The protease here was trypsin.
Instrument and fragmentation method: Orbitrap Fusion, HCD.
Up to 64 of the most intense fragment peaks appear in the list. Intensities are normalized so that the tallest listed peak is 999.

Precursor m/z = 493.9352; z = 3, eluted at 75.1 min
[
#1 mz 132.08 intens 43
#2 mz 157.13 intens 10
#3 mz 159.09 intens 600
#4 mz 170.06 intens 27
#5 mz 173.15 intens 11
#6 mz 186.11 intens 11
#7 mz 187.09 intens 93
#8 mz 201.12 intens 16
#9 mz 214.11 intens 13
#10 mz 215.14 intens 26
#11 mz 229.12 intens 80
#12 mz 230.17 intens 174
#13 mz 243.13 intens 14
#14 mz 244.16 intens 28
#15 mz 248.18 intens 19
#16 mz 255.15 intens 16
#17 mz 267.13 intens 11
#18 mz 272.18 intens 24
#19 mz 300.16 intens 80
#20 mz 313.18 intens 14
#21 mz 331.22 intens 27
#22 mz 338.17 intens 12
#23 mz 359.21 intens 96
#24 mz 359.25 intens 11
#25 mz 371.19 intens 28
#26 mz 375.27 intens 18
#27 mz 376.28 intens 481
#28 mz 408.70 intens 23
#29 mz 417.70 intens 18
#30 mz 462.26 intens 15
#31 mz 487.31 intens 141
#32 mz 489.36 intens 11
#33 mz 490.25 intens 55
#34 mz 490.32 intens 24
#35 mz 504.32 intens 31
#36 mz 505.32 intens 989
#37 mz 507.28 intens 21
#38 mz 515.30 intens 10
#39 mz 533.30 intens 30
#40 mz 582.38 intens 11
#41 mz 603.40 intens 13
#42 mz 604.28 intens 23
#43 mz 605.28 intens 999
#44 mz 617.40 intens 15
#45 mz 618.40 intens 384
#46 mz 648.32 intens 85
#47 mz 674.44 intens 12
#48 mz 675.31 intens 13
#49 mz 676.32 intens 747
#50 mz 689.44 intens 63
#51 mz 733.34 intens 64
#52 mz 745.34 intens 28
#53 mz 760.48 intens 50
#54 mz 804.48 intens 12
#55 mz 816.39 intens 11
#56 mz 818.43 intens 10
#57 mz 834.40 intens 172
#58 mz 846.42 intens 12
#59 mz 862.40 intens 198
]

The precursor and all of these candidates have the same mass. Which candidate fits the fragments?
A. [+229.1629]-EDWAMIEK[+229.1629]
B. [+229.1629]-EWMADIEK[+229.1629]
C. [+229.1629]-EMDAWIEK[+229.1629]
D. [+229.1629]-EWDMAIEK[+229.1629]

Selected: C, [+229.1629]-EMDAWIEK[+229.1629]. b and y ions with a match: 5 for A, 5 for B, 9 for C and 6 for D.

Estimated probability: 99%
Fragment annotation:
  159.09 immonium W
  215.14 IE-CO internal
  230.17 tag ion
  243.13 IE internal
  244.16 y2-H2O++
  331.22 a1+
  359.21 b1+
  359.25 y1-NH3+
  376.28 y1+
  462.26 a2+
  487.31 y2-H2O+
  490.25 b2+
  505.32 y2+
  605.28 b3+
  618.40 y3+
  648.32 a4+
  676.32 b4+
  804.48 y4+
  834.40 a5+
  862.40 b5+